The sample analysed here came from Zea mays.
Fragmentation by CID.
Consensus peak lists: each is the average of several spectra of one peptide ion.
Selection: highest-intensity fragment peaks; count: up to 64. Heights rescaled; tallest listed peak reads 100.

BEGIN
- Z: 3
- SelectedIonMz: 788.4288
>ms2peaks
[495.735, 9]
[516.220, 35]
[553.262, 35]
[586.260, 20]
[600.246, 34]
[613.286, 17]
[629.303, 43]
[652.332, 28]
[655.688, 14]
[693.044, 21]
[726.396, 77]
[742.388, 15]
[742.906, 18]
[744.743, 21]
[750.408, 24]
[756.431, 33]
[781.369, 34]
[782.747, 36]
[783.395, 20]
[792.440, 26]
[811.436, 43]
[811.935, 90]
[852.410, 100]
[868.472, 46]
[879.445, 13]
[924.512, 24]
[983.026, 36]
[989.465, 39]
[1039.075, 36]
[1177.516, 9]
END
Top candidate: DATLDLLHILVAVHAEVYSGAR [good]
Modified residues: none
Stretches of unproven order: D1-A2, T3-D5, I9-V13, Y18-R22
Fragment annotation: b5 at 516.220 | y5 at 553.262 | b6 at 629.303 | y6 at 652.332 | y20^3+ at 726.396 | b7 at 742.388 | y14^2+ at 742.906 | b14^2+ at 756.431 | y7 at 781.369 | precursor-17^3+ at 782.747 | y15^2+ at 811.436 | y8 at 852.410 | b8 at 879.445 | y17^2+ at 924.512 | y9 at 989.465